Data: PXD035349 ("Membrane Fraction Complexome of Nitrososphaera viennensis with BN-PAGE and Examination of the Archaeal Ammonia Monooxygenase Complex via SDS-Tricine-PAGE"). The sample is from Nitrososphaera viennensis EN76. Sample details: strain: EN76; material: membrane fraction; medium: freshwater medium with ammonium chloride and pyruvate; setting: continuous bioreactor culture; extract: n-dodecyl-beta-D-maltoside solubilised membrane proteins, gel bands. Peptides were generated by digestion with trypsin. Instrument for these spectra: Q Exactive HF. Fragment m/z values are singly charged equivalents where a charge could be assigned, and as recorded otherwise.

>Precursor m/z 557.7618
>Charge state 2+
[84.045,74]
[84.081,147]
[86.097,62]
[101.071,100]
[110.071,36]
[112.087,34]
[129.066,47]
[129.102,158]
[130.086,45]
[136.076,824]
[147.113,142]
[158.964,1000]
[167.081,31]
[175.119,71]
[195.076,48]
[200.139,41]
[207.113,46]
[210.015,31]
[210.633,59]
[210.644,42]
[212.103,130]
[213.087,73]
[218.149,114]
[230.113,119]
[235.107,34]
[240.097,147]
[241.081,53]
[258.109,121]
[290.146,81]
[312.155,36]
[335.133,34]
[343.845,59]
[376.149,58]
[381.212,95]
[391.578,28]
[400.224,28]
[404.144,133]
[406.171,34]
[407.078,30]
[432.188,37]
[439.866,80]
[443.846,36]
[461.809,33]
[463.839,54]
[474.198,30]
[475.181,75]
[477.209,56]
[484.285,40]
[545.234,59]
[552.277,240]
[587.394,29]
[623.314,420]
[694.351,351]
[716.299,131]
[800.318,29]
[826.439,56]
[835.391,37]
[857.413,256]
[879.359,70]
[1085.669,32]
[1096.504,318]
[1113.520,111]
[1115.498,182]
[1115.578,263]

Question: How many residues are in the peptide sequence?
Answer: 10 amino acid residues.

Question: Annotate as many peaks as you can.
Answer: 147.113 [y1], 218.149 [y2], 381.212 [y3], 552.277 [y5], 623.314 [y6], 694.351 [y7], 857.413 [y8], 258.109 [b2], 129.102 [y1-H2O], 130.086 [y1-NH3], 200.139 [y2-H2O], 240.097 [b2-H2O], 241.081 [b2-NH3], 404.144 [b3-NH3], 474.198 [b4-H2O], 475.181 [b4-NH3], 545.234 [b5-H2O], 716.299 [b7-H2O], 879.359 [b8-H2O], 101.071 [a1], 230.113 [a2], 129.066 [int(AG)], 207.113 [int(YA-CO)], 235.107 [int(YA)], 335.133 [int(GNY)], 406.171 [int(AGNY)], 84.045 [immonium E-H2O], 84.081 [immonium K-NH3], 136.076 [immonium Y]

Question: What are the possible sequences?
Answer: QEYAAGNYAK
Assignment confidence: 0.99

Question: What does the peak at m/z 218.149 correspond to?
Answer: That peak, m/z 218.149, is y2: the last 2 residues (AK), charge 1+.